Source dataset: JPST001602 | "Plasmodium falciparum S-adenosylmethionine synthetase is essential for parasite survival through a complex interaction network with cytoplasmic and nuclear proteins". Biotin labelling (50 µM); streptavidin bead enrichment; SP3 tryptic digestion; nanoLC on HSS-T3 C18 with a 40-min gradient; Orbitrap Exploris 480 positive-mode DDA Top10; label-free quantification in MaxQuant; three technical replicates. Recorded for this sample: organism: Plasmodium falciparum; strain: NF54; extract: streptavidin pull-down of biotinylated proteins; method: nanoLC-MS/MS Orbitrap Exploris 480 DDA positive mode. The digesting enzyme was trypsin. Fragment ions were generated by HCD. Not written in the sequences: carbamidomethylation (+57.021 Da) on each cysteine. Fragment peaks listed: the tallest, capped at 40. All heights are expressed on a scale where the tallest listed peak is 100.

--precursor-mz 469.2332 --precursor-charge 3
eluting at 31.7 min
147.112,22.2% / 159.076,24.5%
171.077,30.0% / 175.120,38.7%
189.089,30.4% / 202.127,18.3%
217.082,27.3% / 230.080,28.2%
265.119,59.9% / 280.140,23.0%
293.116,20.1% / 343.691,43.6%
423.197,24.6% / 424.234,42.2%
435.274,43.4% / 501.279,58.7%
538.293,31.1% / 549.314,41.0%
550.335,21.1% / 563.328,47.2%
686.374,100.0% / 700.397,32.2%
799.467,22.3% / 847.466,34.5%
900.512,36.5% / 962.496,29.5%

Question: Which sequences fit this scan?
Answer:
#1 TDNLDFHQFLR | 99%

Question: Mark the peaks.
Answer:
- y_1, 175.120
- a_2, 189.089
- b_2, 217.082
- y_6++, 424.234
- y_3, 435.274
- y_8++, 538.293
- y_4, 563.328
- y_5, 700.397
- y_6, 847.466
- y_7, 962.496
Likely interfering peptide: YEITTIHNLFR (3+, m/z 469.59): b_2 293.116, y_4 549.314, y_5 686.374, y_6 799.467, y_7 900.512